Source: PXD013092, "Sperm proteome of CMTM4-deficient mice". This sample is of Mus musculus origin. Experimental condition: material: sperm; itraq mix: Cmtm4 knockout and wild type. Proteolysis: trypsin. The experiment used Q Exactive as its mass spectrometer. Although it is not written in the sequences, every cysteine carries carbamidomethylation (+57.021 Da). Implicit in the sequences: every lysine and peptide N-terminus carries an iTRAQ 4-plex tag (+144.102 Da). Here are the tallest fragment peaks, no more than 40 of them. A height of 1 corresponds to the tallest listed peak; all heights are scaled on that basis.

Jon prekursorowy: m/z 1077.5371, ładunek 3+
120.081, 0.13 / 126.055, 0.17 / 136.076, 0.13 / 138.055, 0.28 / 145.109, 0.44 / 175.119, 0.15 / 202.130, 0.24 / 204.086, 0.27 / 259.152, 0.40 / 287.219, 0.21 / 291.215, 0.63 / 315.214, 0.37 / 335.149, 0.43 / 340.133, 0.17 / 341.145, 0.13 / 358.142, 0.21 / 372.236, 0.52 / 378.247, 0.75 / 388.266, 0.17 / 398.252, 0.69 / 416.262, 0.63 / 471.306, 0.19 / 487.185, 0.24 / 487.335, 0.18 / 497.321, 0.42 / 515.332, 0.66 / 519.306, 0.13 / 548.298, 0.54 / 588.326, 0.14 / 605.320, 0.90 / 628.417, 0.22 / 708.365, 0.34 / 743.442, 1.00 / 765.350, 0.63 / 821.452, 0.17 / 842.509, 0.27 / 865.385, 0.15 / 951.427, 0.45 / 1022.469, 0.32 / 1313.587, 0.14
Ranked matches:
- NIFSFYLNRDPEGQPGGELMLGGTDSK (fairly high, 90%)
PTMs: only the fixed ones
Chemical formula: C137[13C]6H220N36[15N]2O45S
Share of listed intensity explained: 27%
Backbone bonds with an ion: 7 of 26
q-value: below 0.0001
Precursor neutral mass: 3229.589 Da
Peak identities:
- F immonium, 120.081
- Y immonium, 136.076
- cleaved tag, 145.109
- b1, 259.152
- y1, 291.215
- int PGGE, 341.145
- b2, 372.236
- y2, 378.247
- b3, 519.306
- b4-H2O, 588.326
- y6, 708.365
- y7, 821.452